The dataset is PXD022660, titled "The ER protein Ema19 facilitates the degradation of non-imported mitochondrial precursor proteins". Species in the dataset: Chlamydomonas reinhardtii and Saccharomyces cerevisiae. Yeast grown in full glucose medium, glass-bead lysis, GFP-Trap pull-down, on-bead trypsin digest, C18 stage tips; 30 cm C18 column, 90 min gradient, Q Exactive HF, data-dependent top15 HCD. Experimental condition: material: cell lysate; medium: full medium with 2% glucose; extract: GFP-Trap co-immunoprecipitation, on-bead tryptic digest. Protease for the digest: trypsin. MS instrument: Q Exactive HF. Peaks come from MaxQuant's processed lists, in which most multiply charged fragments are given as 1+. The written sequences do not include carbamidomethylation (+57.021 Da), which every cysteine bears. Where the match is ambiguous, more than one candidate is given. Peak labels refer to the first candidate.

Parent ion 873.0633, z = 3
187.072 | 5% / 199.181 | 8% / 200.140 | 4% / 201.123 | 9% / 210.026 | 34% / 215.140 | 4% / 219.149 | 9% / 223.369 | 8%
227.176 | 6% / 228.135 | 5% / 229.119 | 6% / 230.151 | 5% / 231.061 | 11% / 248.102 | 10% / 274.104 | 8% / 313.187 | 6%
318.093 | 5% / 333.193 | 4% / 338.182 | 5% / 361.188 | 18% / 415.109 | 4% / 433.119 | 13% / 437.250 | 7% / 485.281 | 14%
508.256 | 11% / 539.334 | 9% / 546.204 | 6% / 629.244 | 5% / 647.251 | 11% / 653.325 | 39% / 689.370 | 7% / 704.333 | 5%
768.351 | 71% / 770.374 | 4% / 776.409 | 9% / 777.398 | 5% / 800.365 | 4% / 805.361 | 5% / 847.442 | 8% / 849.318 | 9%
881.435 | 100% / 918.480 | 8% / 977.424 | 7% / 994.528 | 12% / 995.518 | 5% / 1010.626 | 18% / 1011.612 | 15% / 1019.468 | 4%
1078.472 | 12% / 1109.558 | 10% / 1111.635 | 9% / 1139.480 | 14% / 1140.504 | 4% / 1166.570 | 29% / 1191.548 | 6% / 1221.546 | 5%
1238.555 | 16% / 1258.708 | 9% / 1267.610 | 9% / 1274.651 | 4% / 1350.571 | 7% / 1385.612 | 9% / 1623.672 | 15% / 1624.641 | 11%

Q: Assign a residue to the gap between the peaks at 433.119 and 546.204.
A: Gap of 113.085 observed, consistent with residue mass 113.084 for leucine or isoleucine (L/I).

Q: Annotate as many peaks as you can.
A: {"y2": 338.182, "y3": 437.250, "y5": 653.325, "y6": 768.351, "y7": 881.435, "y8": 994.528, "y10": 1166.570, "y11": 1267.610, "b2": 231.061, "b3": 318.093, "b4": 433.119, "b5": 546.204, "b6": 647.251, "b9": 1019.468, "b12": 1350.571, "b15": 1623.672, "b21(2+)": 1140.504, "b4-H2O": 415.109, "b6-H2O": 629.244, "int. II-CO": 199.181, "int. DL-CO": 201.123, "int. LT": 215.140, "int. II": 227.176, "int. DL": 229.119, "int. TK": 230.151, "int. TGD": 274.104}

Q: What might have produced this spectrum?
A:
#1 DDSDLTKPFSDETGDIIDSEVYR (near certain, 99%)

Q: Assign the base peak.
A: mz=881.435; ion=y7; description=the last 7 residues (IDSEVYR), charge 1+